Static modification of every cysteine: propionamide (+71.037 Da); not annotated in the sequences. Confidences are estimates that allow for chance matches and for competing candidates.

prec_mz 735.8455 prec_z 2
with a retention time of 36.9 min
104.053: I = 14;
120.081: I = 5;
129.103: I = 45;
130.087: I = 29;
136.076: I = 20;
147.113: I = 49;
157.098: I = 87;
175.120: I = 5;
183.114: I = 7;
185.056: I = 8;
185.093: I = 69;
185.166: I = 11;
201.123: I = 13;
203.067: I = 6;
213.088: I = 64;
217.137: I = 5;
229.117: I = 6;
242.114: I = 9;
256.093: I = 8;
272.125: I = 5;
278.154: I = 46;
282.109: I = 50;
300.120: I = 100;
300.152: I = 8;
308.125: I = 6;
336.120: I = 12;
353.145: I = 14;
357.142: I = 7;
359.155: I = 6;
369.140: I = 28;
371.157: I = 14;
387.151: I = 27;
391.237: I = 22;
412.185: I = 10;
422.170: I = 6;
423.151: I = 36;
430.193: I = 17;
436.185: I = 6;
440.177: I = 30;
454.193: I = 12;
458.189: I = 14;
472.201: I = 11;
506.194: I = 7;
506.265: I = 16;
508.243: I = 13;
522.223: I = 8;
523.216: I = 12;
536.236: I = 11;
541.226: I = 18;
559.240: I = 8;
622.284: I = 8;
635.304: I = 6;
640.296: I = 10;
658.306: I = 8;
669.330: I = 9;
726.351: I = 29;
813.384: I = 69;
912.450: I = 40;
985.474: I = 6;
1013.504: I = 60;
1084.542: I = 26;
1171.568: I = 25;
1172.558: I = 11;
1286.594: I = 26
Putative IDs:
  SPDSATVSGYDIMK, high, 99%
Intensity explained: 85% | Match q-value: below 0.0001 | Species: Homo sapiens | Precursor neutral mass: 1469.676 Da | Order taken from the database: S1-P2
Fragment ions: {"y1+": 147.113, "y2+": 278.154, "y3+": 391.237, "y4+": 506.265, "y5+": 669.330, "y6+": 726.351, "y7+": 813.384, "y8+": 912.450, "y9+": 1013.504, "y10+": 1084.542, "y11+": 1171.568, "y12+": 1286.594, "b2+": 185.093, "b3+": 300.120, "b4+": 387.151, "b5+": 458.189, "b6+": 559.240, "b7+": 658.306, "y1-H2O+": 129.103, "y1-NH3+": 130.087, "b3-H2O+": 282.109, "b4-H2O+": 369.140, "b5-H2O+": 440.177, "b6-H2O+": 541.226, "b7-H2O+": 640.296, "a2+": 157.098, "a3+": 272.125, "a4+": 359.155, "a5+": 430.193, "internal TV-H2O": 183.114, "internal DS-H2O": 185.056, "internal TV": 201.123, "internal DS": 203.067, "internal PD": 213.088, "internal DI": 229.117, "internal SGY": 308.125, "internal GYD": 336.120, "internal PDSA": 371.157, "internal SGYD": 423.151, "Imm-M": 104.053, "Imm-Y": 136.076}

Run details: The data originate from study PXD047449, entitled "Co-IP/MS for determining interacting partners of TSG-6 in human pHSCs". Sample origin: Homo sapiens. Sample conditions: material: primary hepatic stellate cells; treatment: vehicle (PBS); time: 2 h; extract: anti-His tag co-immunoprecipitation. Peptides were produced with trypsin as the protease. Precursors were fragmented using HCD; instrument: Orbitrap Fusion.